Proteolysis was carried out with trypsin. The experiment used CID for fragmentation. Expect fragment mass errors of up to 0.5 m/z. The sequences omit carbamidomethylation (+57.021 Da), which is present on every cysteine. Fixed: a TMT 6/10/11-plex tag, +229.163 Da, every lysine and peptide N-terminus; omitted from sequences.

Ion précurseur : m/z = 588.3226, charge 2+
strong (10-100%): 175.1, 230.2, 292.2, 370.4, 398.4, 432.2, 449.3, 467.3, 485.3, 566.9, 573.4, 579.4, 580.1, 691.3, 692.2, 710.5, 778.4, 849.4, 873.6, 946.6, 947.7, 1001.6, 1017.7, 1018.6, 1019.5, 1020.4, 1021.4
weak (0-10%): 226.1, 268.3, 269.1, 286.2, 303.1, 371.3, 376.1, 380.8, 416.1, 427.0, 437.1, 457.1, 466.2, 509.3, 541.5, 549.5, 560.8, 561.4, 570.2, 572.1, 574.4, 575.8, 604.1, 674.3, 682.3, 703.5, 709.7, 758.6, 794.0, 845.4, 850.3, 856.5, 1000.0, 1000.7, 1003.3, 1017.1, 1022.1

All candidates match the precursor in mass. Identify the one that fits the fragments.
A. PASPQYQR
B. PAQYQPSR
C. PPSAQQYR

Candidate A, PASPQYQR.

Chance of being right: 99%
What each peak is:
175.1: y1
286.2: y2-NH3
303.1: y2
370.4: a2
398.4: b2
449.3: y3-NH3
457.1: a3
466.2: y3
467.3: b3-H2O
485.3: b3
579.4: parent-H2O^2+
674.3: y5-NH3
691.3: y5
692.2: y5 isotope
710.5: b5
778.4: y6
849.4: y7
850.3: y7 isotope
856.5: b6-NH3
873.6: b6
1001.6: b7